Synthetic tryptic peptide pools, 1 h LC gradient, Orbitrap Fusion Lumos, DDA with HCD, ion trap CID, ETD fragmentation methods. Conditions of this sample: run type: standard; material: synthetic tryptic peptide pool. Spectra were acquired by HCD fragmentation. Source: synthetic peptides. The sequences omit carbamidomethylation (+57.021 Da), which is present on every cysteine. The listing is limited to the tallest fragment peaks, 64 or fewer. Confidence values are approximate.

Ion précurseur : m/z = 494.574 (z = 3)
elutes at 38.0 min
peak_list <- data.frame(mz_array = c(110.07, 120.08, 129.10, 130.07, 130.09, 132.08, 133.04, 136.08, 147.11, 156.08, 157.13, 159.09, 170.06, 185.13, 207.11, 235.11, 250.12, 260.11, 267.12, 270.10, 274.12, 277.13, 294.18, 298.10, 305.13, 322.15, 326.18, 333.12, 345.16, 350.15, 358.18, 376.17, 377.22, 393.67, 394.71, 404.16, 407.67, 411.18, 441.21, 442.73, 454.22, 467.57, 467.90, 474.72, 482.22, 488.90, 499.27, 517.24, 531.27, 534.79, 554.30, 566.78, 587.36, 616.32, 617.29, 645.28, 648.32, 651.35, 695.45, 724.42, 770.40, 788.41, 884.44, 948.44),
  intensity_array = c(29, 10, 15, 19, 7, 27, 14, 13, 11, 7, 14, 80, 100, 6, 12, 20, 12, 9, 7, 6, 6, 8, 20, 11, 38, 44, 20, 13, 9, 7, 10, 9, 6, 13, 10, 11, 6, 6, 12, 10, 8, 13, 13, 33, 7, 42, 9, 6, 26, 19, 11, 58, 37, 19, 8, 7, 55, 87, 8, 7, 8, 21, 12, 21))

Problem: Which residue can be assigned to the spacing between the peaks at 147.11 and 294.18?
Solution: Measured gap 147.07 versus residue mass 147.07: a match to phenylalanine (F).

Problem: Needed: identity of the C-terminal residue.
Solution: Residue: lysine (K).

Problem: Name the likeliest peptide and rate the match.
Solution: WYAICHPLM(+15.99)FK 99%

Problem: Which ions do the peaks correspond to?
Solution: 110.07 [immonium H]; 120.08 [immonium F]; 129.10 [y1-H2O]; 130.09 [y1-NH3]; 133.04 [immonium C(cam)]; 136.08 [immonium Y]; 147.11 [y1]; 157.13 [int(AI-CO)]; 159.09 [immonium W]; 185.13 [int(AI)]; 207.11 [int(YA-CO)]; 235.11 [int(YA)]; 270.10 [int(CH-CO)]; 274.12 [int(IC)]; 294.18 [y2]; 298.10 [int(CH)]; 322.15 [a2]; 326.18 [y5++]; 345.16 [int(AIC)]; 350.15 [b2]; 358.18 [int(PLM(+15.99))]; 377.22 [y3-CH4SO]; 394.71 [y6++]; 411.18 [int(ICH)]; 441.21 [y3]; 442.73 [y7-CH4SO++]; 474.72 [y7++]; 482.22 [int(AICH)]; 488.90 [p-NH3+++]; 499.27 [y8-CH4SO++]; 531.27 [y8++]; 534.79 [y9-CH4SO++]; 554.30 [y4]; 566.78 [y9++]; 587.36 [y5-CH4SO]; 616.32 [y10-CH4SO++]; 648.32 [y10++]; 651.35 [y5]; 724.42 [y6-CH4SO]; 788.41 [y6]; 884.44 [y7-CH4SO]; 948.44 [y7]

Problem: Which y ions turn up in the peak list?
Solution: y1, y2, y3, y4, y5, y6, y7, y8, y9 and y10.